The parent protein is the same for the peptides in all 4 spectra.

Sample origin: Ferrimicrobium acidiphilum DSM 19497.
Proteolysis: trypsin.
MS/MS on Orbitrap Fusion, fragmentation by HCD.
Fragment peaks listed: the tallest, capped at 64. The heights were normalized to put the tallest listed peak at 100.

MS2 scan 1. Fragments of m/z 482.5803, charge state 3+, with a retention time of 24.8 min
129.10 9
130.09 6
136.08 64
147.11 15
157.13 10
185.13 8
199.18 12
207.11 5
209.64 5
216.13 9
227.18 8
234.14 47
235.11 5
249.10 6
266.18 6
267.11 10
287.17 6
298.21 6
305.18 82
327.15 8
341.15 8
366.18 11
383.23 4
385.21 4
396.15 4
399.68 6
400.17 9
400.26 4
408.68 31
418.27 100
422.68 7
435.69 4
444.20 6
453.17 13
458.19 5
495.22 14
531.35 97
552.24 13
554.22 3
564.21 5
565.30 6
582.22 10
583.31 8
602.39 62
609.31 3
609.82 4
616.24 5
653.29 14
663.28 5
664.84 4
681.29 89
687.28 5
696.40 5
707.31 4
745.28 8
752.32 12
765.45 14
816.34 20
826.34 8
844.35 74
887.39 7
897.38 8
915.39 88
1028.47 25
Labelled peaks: y1 +K = 147.11 | y2 +S = 234.14 | y3 +A = 305.18 | y4 +I = 418.27 | y4++ = 209.64 | y5 +L = 531.35 | y5++ = 266.18 | y6 +A = 602.39 | y7 +Y = 765.45 | y7++ = 383.23 | y11++ = 609.31 | b3 +VEH = 366.18 | b4 +E = 495.22 | b5 +G = 552.24 | b6 +E = 681.29 | b6++ = 341.15 | b7 +Y = 844.35 | b7++ = 422.68 | b8 +A = 915.39 | b8++ = 458.19 | b9 +L = 1028.47 | y1-H2O = 129.10 | y1-NH3 = 130.09 | y2-H2O = 216.13 | y3-H2O = 287.17 | y4-H2O = 400.26 | b6-H2O = 663.28 | b7-H2O = 826.34 | b8-H2O = 897.38 | a6 = 653.29 | a8 = 887.39 | int(AL-CO) = 157.13 | int(AL) = 185.13 | int(LI-CO) = 199.18 | int(YA-CO) = 207.11 | int(LI) = 227.18 | int(YA) = 235.11 | int(EH-H2O) = 249.10 | int(EH) = 267.11 | int(ALI) = 298.21 | int(EHE) = 396.15 | int(EHEG) = 453.17 | immonium Y = 136.08 | y11++ iso1 = 609.82
Plausible peptides:
  VEHEGEYALIASK - 0.99

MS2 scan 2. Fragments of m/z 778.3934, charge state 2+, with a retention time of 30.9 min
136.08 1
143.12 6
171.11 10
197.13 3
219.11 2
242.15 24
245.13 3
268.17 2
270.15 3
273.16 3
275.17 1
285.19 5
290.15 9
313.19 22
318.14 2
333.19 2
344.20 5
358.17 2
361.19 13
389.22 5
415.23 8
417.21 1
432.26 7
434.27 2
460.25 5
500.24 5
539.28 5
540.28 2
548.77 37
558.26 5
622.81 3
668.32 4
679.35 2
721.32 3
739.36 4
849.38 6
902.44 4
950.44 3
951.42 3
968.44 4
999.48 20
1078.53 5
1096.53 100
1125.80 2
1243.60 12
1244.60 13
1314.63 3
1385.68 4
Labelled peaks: y4 = 539.28 | y5 +E = 668.32 | y6 +A = 739.36 | y8 +PY = 999.48 | y8++ = 500.24 | y9 +P = 1096.53 | y9++ = 548.77 | y10 +F = 1243.60 | y11 +A = 1314.63 | y12 +A = 1385.68 | b2 +AV = 171.11 | b3 +A = 242.15 | b4 +A = 313.19 | b5 +F = 460.25 | y9-H2O = 1078.53 | a2 = 143.12 | a4 = 285.19 | a5 = 432.26 | int(AF) = 219.11 | int(FP) = 245.13 | int(AAF) = 290.15 | int(VAAF) = 389.22 | int(PPYAE) = 558.26 | int(PPYAEY) = 721.32 | immonium Y = 136.08 | y10 iso1 = 1244.60
Plausible peptides:
  AVAAFPPYAEYQTK - 0.99

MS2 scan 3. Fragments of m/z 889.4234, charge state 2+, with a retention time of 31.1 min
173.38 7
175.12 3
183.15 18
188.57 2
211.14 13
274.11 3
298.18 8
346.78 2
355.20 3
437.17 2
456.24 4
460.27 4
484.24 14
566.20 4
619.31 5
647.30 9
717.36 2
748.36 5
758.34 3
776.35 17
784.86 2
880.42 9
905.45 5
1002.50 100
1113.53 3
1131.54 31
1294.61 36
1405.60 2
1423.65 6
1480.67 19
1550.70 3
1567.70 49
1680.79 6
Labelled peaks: y1 +R = 175.12 | y3 +WV = 460.27 | y5 +QE = 717.36 | y7 +ST = 905.45 | y8 +P = 1002.50 | y9 +E = 1131.54 | y10 +Y = 1294.61 | y11 +E = 1423.65 | y12 +G = 1480.67 | y13 +S = 1567.70 | y14 +L = 1680.79 | b2 +PL = 211.14 | b3 +S = 298.18 | b4 +G = 355.20 | b5 +E = 484.24 | b6 +Y = 647.30 | b7 +E = 776.35 | y9-H2O = 1113.53 | b7-H2O = 758.34 | a2 = 183.15 | a5 = 456.24 | a6 = 619.31 | precursor-H2O++ = 880.42 | int(SGE) = 274.11 | int(SGEY) = 437.17
Plausible peptides:
  PLSGEYEPSTQEWVR - 0.99

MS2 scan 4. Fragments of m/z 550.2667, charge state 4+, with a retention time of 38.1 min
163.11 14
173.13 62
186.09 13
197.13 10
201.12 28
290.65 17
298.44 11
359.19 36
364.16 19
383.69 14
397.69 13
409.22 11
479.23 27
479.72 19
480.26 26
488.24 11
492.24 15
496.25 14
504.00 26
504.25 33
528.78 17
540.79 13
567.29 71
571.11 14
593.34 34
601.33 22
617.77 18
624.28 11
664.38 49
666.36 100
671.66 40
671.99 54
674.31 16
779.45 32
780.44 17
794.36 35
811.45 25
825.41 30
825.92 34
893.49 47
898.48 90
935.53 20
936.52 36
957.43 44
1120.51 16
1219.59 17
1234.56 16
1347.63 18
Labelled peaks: y3 +PDK = 359.19 | y4 +H = 496.25 | y5 +A = 567.29 | y6 +V = 666.36 | y7 +L = 779.45 | y8 +N = 893.49 | y9++ +Y = 528.78 | y13++ = 825.41 | y16+++ +PEH = 671.66 | b3 +GGA = 186.09 | y4-NH3 = 479.23 | int(PEHPFW) = 794.36 | y16+++ iso1 = 671.99 | y13++ iso1 = 825.92
Plausible peptides:
  GGAPEHPFWYYNLVAHPDK - 0.99

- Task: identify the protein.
  Putative nitroreductase (FEAC_26080, A0A0D8FQU7).

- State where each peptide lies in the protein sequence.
  PLSGEYEPSTQEWVR (2-16), VEHEGEYALIASK (61-73), GGAPEHPFWYYNLVAHPDK (74-92), AVAAFPPYAEYQTK (121-134).

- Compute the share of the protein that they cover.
  Coverage = 61/148 residues = 41%.